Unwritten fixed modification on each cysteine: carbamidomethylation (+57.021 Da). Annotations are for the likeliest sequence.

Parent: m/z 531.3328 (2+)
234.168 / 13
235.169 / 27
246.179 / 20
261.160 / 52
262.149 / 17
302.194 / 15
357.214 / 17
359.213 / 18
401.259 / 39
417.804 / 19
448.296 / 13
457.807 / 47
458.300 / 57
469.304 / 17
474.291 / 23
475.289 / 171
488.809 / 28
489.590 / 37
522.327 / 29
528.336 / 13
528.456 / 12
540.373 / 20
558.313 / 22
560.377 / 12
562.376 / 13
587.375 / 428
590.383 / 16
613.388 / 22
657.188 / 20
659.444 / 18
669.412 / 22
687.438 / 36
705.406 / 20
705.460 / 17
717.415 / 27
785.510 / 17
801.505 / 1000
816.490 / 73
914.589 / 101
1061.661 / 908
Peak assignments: y2 at 246.179 | b2 at 261.160 | y3-H2O at 357.214 | y6++ at 401.259 | y7++ at 457.807 | y4 at 474.291 | b3 at 475.289 | precursor-H2O++ at 522.327 | internal-IK(hib)IV at 540.373 | y5 at 587.375 | a5 at 659.444 | b5 at 687.438 | y6 at 801.505 | b6 at 816.490 | y7 at 914.589 | precursor at 1061.661
Candidates: {"FIK(hib)IVEVK": "90%"}
Modified residues: hydroxyisobutyrylation on K3
Formula: C52H88N10O13
Precursor mass error: -2.1 ppm
Matched intensity: 86%
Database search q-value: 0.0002
Protein: Lon protease homolog, mitochondrial (Lonp1, Q8CGK3)
Position in protein: 126-133
Taxon: Mus musculus
Stretches of unproven order: V7-K8

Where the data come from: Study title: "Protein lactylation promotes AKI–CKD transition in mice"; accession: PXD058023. The sample was prepared from Mus musculus. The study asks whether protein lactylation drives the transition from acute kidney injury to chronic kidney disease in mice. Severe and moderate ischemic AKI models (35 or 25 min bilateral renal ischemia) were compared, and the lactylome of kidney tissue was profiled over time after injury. Recorded for this sample: material: kidney. Proteolysis was carried out with trypsin. The peptides were measured on timsTOF Pro. Fragment m/z values are singly charged equivalents where a charge could be assigned, and as recorded otherwise.